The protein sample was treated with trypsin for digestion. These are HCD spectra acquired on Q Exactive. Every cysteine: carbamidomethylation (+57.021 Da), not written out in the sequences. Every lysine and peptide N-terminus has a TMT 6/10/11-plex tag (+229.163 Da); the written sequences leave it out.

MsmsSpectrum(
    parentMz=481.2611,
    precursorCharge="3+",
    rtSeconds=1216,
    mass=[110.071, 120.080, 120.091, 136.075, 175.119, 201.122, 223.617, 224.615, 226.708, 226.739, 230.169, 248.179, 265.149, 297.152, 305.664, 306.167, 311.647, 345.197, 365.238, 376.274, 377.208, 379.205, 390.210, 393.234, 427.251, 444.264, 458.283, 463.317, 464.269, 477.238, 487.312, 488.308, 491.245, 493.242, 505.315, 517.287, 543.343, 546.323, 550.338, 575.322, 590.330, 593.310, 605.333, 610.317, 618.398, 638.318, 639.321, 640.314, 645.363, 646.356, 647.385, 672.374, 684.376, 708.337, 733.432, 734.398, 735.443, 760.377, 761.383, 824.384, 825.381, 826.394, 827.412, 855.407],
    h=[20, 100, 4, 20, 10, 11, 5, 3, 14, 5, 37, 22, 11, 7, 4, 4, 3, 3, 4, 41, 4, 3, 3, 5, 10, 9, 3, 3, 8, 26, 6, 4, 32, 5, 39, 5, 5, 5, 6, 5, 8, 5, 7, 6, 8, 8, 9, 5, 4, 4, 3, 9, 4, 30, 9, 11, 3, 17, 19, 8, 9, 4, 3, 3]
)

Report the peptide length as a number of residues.
It contains 8 residues.

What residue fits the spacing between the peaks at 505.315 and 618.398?
A difference of 113.083 is observed; it matches leucine or isoleucine (L/I), residue mass 113.084.

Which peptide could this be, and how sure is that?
{"M[Oxidation]NFADIEK": "confident, 99%"}

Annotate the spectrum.
120.080 is F immonium | 230.169 is whole tag | 376.274 is y1 | 377.208 is b1 | 427.251 is b2-CH4SO | 487.312 is y2-H2O | 488.308 is y2-NH3 | 491.245 is b2 | 505.315 is y2 | 610.317 is a3 | 618.398 is y3 | 638.318 is b3 | 645.363 is b4-CH4SO | 646.356 is b4-CH4SO 13C | 733.432 is y4 | 760.377 is b5-CH4SO | 824.384 is b5